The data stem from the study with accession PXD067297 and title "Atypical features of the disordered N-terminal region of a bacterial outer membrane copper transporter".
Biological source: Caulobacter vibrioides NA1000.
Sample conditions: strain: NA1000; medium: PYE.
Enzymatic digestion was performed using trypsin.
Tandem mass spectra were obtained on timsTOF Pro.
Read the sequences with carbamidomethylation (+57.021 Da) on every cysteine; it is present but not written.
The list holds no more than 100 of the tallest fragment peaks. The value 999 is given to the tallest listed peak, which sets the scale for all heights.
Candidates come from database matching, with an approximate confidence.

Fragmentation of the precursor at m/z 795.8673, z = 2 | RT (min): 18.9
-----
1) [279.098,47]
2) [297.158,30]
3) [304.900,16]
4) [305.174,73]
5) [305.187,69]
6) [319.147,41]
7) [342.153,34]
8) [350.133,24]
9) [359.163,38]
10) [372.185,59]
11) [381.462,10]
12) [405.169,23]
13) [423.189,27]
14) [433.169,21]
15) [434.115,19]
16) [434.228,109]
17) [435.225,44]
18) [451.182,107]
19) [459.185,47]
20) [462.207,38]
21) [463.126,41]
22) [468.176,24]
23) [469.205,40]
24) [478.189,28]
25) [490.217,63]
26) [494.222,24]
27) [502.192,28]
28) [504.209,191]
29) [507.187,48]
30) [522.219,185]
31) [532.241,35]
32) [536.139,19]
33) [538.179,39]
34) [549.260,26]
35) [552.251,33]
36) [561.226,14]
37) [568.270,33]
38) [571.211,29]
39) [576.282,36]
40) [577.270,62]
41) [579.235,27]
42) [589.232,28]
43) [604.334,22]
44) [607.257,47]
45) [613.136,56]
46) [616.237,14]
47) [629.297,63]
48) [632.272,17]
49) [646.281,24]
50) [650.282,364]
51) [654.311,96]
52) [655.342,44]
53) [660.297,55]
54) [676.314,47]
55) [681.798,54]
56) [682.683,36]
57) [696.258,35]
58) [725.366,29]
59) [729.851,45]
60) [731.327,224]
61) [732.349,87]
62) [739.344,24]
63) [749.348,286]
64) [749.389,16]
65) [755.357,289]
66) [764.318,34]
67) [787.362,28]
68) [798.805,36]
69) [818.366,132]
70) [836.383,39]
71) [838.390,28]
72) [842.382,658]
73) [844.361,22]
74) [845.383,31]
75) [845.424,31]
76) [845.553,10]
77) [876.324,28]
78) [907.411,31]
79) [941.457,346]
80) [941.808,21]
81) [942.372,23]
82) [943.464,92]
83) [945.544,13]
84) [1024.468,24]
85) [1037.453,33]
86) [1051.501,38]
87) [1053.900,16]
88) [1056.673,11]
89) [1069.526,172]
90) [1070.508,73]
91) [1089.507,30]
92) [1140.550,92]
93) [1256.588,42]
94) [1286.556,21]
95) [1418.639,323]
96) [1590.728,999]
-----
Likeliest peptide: ATYDAQVSTGYETGK 99%
Molecular formula: C68H103N17O27
Precursor mass error: -0.6 ppm
Bond coverage: 9 of 14
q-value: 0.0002
Neutral mass: 1589.720 Da
Termini: one end was not made by the enzyme
Peaks accounted for:
mz,ion
279.10,int. YD
305.19,y3
350.13,int. YDA
423.19,a4
433.17,b4-H2O
434.23,y4
451.18,b4
494.22,a5
504.21,b5-H2O
522.22,b5
632.27,b6-H2O
650.28,b6
654.31,y6
731.33,b7-H2O
749.35,b7
755.36,y7
787.36,precursor-NH3^2
818.37,b8-H2O
836.38,b8
842.38,y8
941.46,y9
1051.50,y10-H2O
1069.53,y10
1140.55,y11
1286.56,b12
1418.64,y13
1590.73,precursor